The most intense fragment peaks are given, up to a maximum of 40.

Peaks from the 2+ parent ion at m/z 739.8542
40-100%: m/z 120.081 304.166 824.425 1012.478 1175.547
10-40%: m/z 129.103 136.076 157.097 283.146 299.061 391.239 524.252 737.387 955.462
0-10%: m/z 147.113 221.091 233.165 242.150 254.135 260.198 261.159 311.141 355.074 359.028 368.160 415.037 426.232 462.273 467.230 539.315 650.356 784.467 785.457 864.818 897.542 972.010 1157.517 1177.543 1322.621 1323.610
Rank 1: (carb)-LFYGMSSSTAMLK, probability 85%
Modified residues: carbamylation on the N-terminus
Elemental formula: C65H103N15O20S2
Matched intensity: 87%
Protein match: GMP reductase (LOC113494314, A0A7E5VJD3)
Location: 266-278
Annotation: 147.113 -> y1 | 260.198 -> y2 | 391.239 -> y3 | 462.273 -> y4 | 650.356 -> y6 | 737.387 -> y7 | 824.425 -> y8 | 955.462 -> y9 | 1012.478 -> y10 | 1175.547 -> y11 | 1322.621 -> y12 | 157.097 -> b1 | 304.166 -> b2 | 467.230 -> b3 | 524.252 -> b4 | 129.103 -> a1 | 221.091 -> int(YG) | 283.146 -> int(FY-CO) | 311.141 -> int(FY) | 368.160 -> int(FYG) | 120.081 -> imm(F) | 136.076 -> imm(Y)

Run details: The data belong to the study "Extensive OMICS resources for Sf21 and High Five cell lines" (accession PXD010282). Organisms in this study: Spodoptera frugiperda and Trichoplusia ni. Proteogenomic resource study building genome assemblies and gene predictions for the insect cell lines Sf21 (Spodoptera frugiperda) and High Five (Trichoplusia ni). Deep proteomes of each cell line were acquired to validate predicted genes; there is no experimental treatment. Sample conditions: strain: High Five; material: cells; extract: tryptic peptides, high pH reversed-phase prefractionated; method: MaxQuant Andromeda peak list, HCD FTMS. The protease here was trypsin. Fragments with a clear isotope pattern were recalculated as singly charged ions.